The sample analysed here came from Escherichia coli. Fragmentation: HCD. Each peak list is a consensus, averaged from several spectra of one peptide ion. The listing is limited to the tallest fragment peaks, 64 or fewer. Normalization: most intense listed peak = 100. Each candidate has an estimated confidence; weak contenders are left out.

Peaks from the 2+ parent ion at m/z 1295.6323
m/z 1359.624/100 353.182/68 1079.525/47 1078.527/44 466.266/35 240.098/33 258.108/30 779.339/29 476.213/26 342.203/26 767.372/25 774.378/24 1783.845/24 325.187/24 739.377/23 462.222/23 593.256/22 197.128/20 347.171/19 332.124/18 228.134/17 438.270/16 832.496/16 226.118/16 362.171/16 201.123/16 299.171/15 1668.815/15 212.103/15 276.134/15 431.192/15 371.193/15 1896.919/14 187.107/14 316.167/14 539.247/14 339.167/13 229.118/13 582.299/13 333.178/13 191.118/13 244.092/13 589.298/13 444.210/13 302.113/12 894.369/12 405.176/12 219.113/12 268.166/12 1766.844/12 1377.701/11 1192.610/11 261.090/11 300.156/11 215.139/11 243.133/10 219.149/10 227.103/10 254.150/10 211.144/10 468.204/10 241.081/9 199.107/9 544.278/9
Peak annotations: 739.377 y7, 1079.525 y11, 1192.610 y12, 1377.701 y14, 1668.815 y17, 362.171 b3, 219.149 a2
Rank 1: VFDFSVLNGSFGQLPGAN(deam)GATTSFR 90%
PTMs: deamidation on N18
Molecular formula: C117H172N30O37
Source protein: Uncharacterized protein YjiH (yjiH, P39379)
Residues: 45-69
Protein's organism: Escherichia coli
Order taken from the database: V1-D3, F4-N8, G9-F11, G12-Q13, P15-N18, G19-R25